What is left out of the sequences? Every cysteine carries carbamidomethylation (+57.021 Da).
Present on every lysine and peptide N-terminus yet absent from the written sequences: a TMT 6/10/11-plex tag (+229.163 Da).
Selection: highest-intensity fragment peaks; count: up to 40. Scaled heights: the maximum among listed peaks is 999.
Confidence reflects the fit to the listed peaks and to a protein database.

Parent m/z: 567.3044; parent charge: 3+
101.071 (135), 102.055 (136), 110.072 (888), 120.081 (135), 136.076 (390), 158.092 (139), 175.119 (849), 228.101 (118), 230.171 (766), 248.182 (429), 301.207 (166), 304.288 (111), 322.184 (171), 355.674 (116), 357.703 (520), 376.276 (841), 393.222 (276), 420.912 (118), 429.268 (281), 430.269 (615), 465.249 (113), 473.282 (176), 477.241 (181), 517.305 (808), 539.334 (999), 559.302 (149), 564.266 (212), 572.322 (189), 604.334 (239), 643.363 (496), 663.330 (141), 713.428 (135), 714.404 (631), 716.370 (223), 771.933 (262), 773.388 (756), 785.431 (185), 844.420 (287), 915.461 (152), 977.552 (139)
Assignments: 101.071 -> imm Q; 102.055 -> imm E; 158.092 -> y1-NH3; 175.119 -> y1; 230.171 -> tag ion; 301.207 -> b1; 473.282 -> y4; 572.322 -> b4; 643.363 -> b5; 714.404 -> b6; 716.370 -> y7; 773.388 -> y8; 785.431 -> b7; 844.420 -> y9; 915.461 -> y10
Rank 1: AEAAAAAAAGGGEGLQR, almost certain, 99%
Modifications: only the fixed ones
Theoretical neutral mass: 1698.8852 Da
Error: +3.6 ppm
Matched intensity: 39%
Bond coverage: 10 of 16
Source protein: Adenylate cyclase type 2 (Adcy2, P26769)

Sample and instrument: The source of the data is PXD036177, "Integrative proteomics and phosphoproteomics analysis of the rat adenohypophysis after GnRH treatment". Taxon: Rattus norvegicus. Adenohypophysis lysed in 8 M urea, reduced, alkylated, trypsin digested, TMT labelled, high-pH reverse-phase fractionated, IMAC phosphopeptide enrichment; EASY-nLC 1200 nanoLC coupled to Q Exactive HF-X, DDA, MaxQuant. Sample conditions: material: adenohypophysis; multiplexed conditions: negative control and GnRH (gonadorelin) treated. Cleavage enzyme: trypsin. The method of fragmentation was HCD.